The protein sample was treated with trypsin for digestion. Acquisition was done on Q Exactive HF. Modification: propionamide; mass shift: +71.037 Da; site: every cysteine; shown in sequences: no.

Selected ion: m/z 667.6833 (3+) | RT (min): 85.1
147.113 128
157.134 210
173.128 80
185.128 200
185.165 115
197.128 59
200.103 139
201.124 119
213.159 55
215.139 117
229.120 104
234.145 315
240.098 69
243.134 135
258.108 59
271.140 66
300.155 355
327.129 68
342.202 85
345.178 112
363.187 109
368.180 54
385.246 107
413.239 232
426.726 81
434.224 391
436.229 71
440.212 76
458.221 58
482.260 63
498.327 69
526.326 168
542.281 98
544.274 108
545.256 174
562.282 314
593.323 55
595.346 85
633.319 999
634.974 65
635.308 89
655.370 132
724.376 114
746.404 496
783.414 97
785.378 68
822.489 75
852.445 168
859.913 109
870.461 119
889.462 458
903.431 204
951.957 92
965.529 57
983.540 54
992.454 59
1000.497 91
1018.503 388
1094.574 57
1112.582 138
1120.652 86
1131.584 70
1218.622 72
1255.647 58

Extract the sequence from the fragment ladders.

Precursor (3+) at m/z 667.6833: neutral mass 2000.028 Da.

The y-ion series, read from the C-terminus, with a start of 19.018 (water plus a proton):
y1 147.113: +128.095 = K
y2 234.145: +87.032 = S
y3 363.187: +129.042 = E
y4 434.224: +71.037 = A
y5 562.282: +128.058 = Q
y6 633.319: +71.037 = A
y7 746.404: +113.085 = L/I
y8 889.462: +143.058 = E(+14.02)
y9 1018.503: +129.041 = E
y10 1131.584: +113.081 = L/I
y11 1218.622: +87.038 = S
Delta mass, final y ion to intact peptide (MH+): 782.41 = residues left unassigned

Beginning at a proton (1.007), read the b ions from the N-terminus:
b2 185.128: +184.121 = a gap that could be A + L/I
b3 300.155: +115.027 = D
b4 413.239: +113.084 = L/I
b5 526.326: +113.087 = L/I
b6 655.370: +129.044 = E
b8 870.461: +215.091 = a gap that could be N + T, or Q + S
b9 983.540: +113.079 = L/I
b10 1112.582: +129.042 = E
b11 1255.647: +143.065 = E(+14.02)

The complement of y 1218.622 lies 128.05 from b 655.370: Q

Sequence with mass gaps: (184.121 Da)DLLEQSLEE[+14.0157]LAQAESK. I and L are not distinguished.

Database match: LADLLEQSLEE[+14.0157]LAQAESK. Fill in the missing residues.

The gap of 184.121 is LA, calculated 184.121.
The peptide's calculated mass is 2000.031 Da.

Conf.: 90%
Interpreted peaks:
147.113	y1
157.134	a2
173.128	int SL-CO
185.128	b2
200.103	int AQ
201.124	int SL
215.139	int LE-CO
229.120	int DL
234.145	y2
240.098	int EQ-H2O
243.134	int LE
258.108	int EQ
271.140	int AQA
300.155	b3
342.202	int DLL
345.178	y3-H2O
363.187	y3
385.246	a4
413.239	b4
434.224	y4
436.229	y8-H2O 2+
458.221	int LEQS
498.327	a5
526.326	b5
544.274	y5-H2O
545.256	y5-NH3
562.282	y5
633.319	y6
655.370	b6
746.404	y7
852.445	b8-H2O
870.461	b8
889.462	y8
965.529	b9-H2O
983.540	b9
1000.497	y9-H2O
1018.503	y9
1094.574	b10-H2O
1112.582	b10
1131.584	y10
1218.622	y11
1255.647	b11